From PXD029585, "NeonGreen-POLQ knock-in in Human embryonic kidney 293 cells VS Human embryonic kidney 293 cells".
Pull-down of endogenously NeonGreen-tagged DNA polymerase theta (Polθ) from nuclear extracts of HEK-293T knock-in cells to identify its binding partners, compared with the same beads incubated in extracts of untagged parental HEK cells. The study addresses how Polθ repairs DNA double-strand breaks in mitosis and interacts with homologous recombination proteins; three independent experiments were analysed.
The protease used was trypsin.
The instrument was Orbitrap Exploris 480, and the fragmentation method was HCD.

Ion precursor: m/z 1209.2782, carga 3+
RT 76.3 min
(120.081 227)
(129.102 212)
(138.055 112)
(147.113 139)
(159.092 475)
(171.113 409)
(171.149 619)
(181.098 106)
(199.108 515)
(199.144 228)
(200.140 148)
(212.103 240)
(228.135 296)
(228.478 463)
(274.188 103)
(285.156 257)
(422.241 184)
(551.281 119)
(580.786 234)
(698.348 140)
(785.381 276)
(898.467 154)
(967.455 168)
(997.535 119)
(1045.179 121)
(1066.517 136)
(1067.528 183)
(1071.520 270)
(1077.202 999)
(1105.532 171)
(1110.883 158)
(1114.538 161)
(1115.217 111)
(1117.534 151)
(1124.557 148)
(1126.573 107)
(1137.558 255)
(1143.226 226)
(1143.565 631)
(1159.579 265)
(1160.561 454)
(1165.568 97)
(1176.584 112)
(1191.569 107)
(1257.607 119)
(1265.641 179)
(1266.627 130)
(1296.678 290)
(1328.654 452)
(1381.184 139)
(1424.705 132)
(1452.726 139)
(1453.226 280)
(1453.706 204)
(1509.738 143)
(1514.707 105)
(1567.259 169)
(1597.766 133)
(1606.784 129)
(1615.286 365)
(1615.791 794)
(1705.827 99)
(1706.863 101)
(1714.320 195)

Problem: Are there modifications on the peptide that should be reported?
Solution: No, there is none to report.

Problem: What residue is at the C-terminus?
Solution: K, lysine.

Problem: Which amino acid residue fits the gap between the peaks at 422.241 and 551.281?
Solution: Peak-to-peak difference 129.040; matches glutamate (E), residue mass 129.043.

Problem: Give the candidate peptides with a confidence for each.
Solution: VVPTPNNGSTELVALHRNEGEDGLEVLSFEFQK
ID confidence: 0.99
Runners-up: none in contention

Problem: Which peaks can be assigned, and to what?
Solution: imm. F at 120.081; y1-18 at 129.102; y1 at 147.113; a2 at 171.149; b2 at 199.144; y3 at 422.241; y4 at 551.281; y5 at 698.348; y6 at 785.381; y7 at 898.467; y8 at 997.535; y30^3 at 1110.883; y9 at 1126.573; y31^3 at 1143.226; y31^3 13C at 1143.565; y20^2 at 1159.579; b22^2 at 1165.568; y22^2 at 1265.641; y11 at 1296.678; y26^2 at 1452.726; y26^2 13C at 1453.226; y27^2 at 1509.738; y14 at 1597.766; y29-17^2 at 1606.784; y29^2 at 1615.286; y29^2 13C at 1615.791; y31-17^2 at 1705.827; y31^2 at 1714.320